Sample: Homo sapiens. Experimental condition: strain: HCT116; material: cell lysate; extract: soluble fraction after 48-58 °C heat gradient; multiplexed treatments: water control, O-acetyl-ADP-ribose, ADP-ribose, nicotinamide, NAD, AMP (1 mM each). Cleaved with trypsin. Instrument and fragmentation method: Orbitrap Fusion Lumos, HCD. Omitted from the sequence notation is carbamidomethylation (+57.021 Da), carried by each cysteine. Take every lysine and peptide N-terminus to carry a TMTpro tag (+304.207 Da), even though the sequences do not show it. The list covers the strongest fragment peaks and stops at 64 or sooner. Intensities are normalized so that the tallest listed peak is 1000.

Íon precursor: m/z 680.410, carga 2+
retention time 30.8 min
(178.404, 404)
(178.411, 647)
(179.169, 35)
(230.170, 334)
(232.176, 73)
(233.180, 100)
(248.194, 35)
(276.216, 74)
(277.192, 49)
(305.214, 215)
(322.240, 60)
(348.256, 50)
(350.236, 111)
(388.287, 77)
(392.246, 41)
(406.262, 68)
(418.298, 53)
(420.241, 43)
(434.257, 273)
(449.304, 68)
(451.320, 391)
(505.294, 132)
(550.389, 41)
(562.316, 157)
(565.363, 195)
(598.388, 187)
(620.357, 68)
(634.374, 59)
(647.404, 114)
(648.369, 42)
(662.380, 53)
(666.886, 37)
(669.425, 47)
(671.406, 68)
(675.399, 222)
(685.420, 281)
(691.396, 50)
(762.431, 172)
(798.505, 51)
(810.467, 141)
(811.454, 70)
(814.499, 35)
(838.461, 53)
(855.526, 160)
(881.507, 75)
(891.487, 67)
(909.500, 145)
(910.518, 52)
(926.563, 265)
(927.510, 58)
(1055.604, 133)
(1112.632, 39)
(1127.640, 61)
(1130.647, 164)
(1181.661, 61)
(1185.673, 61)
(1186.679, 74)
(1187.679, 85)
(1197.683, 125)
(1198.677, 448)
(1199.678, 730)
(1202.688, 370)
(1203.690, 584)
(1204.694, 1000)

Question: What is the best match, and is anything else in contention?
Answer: EAGLSFK
Conf.: near certain

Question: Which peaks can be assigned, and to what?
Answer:
mz,ion
451.320,y1
685.420,y3
434.257,b1
926.563,y6
675.399,b4
305.214,intact tag
598.388,y2
762.431,b5
855.526,y5
562.316,b3
909.500,b6
505.294,b2
647.404,a4
881.507,a6
671.406,precursor-H2O++
406.262,a1
891.487,b6-H2O
798.505,y4